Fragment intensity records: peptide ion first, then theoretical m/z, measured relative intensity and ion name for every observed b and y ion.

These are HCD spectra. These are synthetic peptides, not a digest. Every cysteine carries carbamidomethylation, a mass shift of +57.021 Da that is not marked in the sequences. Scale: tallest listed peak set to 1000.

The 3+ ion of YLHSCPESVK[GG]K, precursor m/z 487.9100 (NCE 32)
'974.404','50' [b8]
'887.372','110' [b7]
'801.446','140' [y6]
'758.329','50' [b6]
'704.394','160' [y5]
'661.276','830' [b5]
'593.288','140' [y9++]
'575.351','1000' [y4]
'501.246','170' [b4]
'488.319','250' [y3]
'444.189','50' [b7++]
'414.214','350' [b3]
'401.227','130' [y6++]
'389.251','570' [y2]
'379.668','170' [b6++]
'331.142','100' [b5++]
'288.179','40' [y4++]
'147.113','160' [y1]

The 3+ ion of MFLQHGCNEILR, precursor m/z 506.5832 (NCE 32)
'1126.542','70' [y9]
'998.484','470' [y8]
'861.425','700' [y7]
'804.403','120' [y6]
'693.851','750' [y11++]
'644.373','130' [y5]
'620.317','480' [y10++]
'563.775','110' [y9++]
'530.330','60' [y4]
'499.745','1000' [y8++]
'401.287','120' [y3]
'288.203','90' [y2]
'279.116','150' [b2]
'175.119','160' [y1]

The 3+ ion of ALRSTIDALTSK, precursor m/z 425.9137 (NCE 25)
'828.457','120' [b8]
'757.420','150' [b7]
'747.425','40' [y7]
'642.393','160' [b6]
'634.341','1000' [y6]
'602.848','60' [y11++]
'546.306','120' [y10++]
'529.309','750' [b5]
'519.314','290' [y5]
'448.277','320' [y4]
'428.262','20' [b4]
'414.732','20' [b8++]
'379.214','100' [b7++]
'374.216','20' [y7++]
'341.230','30' [b3]
'335.193','350' [y3]
'321.700','20' [b6++]
'317.674','40' [y6++]
'265.158','60' [b5++]
'260.160','20' [y5++]
'234.145','110' [y2]
'224.642','30' [y4++]
'185.128','40' [b2]
'147.113','50' [y1]

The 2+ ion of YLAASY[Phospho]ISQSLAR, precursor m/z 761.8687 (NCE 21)
'1348.618','70' [b12]
'1277.581','80' [b11]
'1246.583','560' [y11]
'1175.546','560' [y10]
'1164.497','60' [b10]
'1104.509','760' [y9]
'1077.465','130' [b9]
'1017.477','340' [y8]
'949.407','80' [b8]
'862.375','220' [b7]
'774.447','420' [y7]
'749.291','170' [b6]
'680.337','140' [y12++]
'661.363','430' [y6]
'623.795','1000' [y11++]
'588.276','290' [y10++]
'574.331','150' [y5]
'552.758','90' [y9++]
'506.261','120' [b5]
'446.272','300' [y4]
'419.229','350' [b4]
'359.240','70' [y3]
'348.192','670' [b3]
'277.155','510' [b2]
'246.156','210' [y2]
'175.119','140' [y1]

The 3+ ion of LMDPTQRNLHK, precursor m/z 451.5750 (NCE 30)
'993.559','40' [y8]
'956.462','30' [b8]
'896.506','40' [y7]
'795.458','30' [y6]
'620.317','350' [y10++]
'554.797','410' [y9++]
'497.283','1000' [y8++]
'448.757','30' [y7++]
'360.159','30' [b3]
'284.172','90' [y2]
'245.132','60' [b2]
'147.113','140' [y1]

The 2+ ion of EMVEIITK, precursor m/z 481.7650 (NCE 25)
'833.480','30' [y7]
'702.440','720' [y6]
'603.371','1000' [y5]
'474.329','640' [y4]
'417.244','60' [y7++]
'361.245','630' [y3]
'360.159','20' [b3]
'351.723','550' [y6++]
'261.090','170' [b2]
'248.160','450' [y2]
'147.113','160' [y1]

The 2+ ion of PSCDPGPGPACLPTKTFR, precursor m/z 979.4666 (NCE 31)
'1783.814','40' [b17]
'1613.810','40' [y15]
'1498.783','380' [y14]
'1401.731','120' [y13]
'1344.709','200' [y12]
'1247.656','60' [y11]
'1190.635','210' [y10]
'1022.545','70' [y8]
'930.940','50' [y17++]
'887.424','30' [y16++]
'862.515','50' [y7]
'807.409','40' [y15++]
'768.298','30' [b8]
'749.895','1000' [y14++]
'749.430','230' [y6]
'701.369','80' [y13++]
'672.858','350' [y12++]
'624.332','50' [y11++]
'614.224','70' [b6]
'595.821','40' [y10++]
'557.202','30' [b5]
'460.150','270' [b4]
'423.235','60' [y3]
'185.092','50' [b2]
'175.119','190' [y1]

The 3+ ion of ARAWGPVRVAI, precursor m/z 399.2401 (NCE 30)
'738.405','40' [b7]
'711.451','240' [y7]
'654.430','630' [y6]
'562.838','20' [y10++]
'557.377','700' [y5]
'542.283','1000' [b5]
'532.809','610' [b10++]
'497.291','450' [b9++]
'485.262','180' [b4]
'458.309','330' [y4]
'447.756','820' [b8++]
'327.719','410' [y6++]
'320.172','60' [b6++]
'299.183','140' [b3]
'271.645','110' [b5++]
'243.135','90' [b4++]
'228.146','140' [b2]
'203.139','80' [y2]
'132.102','300' [y1]

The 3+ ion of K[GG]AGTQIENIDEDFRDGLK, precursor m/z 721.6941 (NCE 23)
'1321.638','30' [y11]
'1184.591','30' [b10]
'1094.511','80' [y9]
'1008.985','80' [b17++]
'979.484','40' [y8]
'960.969','190' [y17++]
'956.480','70' [b8]
'952.443','40' [b16++]
'925.450','1000' [y16++]
'923.932','120' [b15++]
'896.939','70' [y15++]
'846.415','70' [y14++]
'842.437','40' [b7]
'782.386','60' [y13++]
'735.415','20' [y6]
'725.844','50' [y12++]
'713.394','50' [b6]
'661.323','60' [y11++]
'604.301','30' [y10++]
'600.310','50' [b5]
'547.759','30' [y9++]
'490.246','60' [y8++]
'478.743','40' [b8++]
'472.251','20' [b4]
'371.204','30' [b3]
'368.211','40' [y6++]
'317.218','70' [y3]
'314.182','120' [b2]
'147.113','50' [y1]

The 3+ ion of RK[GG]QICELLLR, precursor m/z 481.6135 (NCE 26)
'1042.546','10' [b7]
'929.462','70' [b6]
'916.528','80' [y7]
'803.444','680' [y6]
'800.420','50' [b5]
'643.414','1000' [y5]
'640.389','370' [b4]
'578.319','50' [b8++]
'527.305','440' [b3]
'521.777','190' [b7++]
'514.371','730' [y4]
'465.235','320' [b6++]
'458.768','100' [y7++]
'402.226','280' [y6++]
'401.287','630' [y3]
'400.713','380' [b5++]
'399.246','40' [b2]
'320.698','280' [b4++]
'288.203','240' [y2]
'264.156','210' [b3++]
'257.689','40' [y4++]
'200.127','10' [b2++]
'175.119','110' [y1]

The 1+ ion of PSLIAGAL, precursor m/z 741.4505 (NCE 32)
'610.356','120' [b7]
'539.319','120' [b6]
'482.297','220' [b5]
'444.282','120' [y5]
'411.260','430' [b4]
'331.198','60' [y4]
'298.176','1000' [b3]
'185.092','250' [b2]

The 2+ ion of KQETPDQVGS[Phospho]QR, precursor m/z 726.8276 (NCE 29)
'1067.452','330' [y9]
'966.404','1000' [y8]
'926.458','450' [b8]
'699.331','620' [b6]
'527.197','320' [y4]
'487.251','730' [b4]
'386.203','440' [b3]
'303.178','730' [y2]
'257.161','290' [b2]
'175.119','440' [y1]

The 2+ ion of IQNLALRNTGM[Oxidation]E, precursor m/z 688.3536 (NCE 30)
'1262.616','50' [y11]
'1134.557','1000' [y10]
'1081.611','110' [b10]
'1024.590','150' [b9]
'1020.514','230' [y9]
'923.542','70' [b8]
'907.430','840' [y8]
'836.393','440' [y7]
'809.499','110' [b7]
'723.309','320' [y6]
'653.398','20' [b6]
'631.812','40' [y11++]
'614.827','60' [b11++]
'567.208','40' [y5]
'541.309','30' [b10++]
'540.314','80' [b5]
'469.277','150' [b4]
'453.165','50' [y4]
'356.193','700' [b3]
'352.117','90' [y3]
'295.096','190' [y2]
'242.150','980' [b2]
'148.060','40' [y1]

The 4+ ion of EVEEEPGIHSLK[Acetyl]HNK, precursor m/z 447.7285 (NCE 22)
'768.436','20' [y6]
'715.873','30' [y12++]
'651.352','100' [y11++]
'616.246','10' [b5]
'586.830','1000' [y10++]
'568.320','20' [y4]
'538.304','190' [y9++]
'520.599','70' [y13+++]
'509.793','30' [y8++]
'487.203','20' [b4]
'477.584','40' [y12+++]
'453.251','100' [y7++]
'434.570','20' [y11+++]
'398.215','20' [y3]
'391.556','840' [y10+++]
'384.722','30' [y6++]
'359.205','30' [y9+++]
'358.161','10' [b3]
'261.156','10' [y2]
'229.118','60' [b2]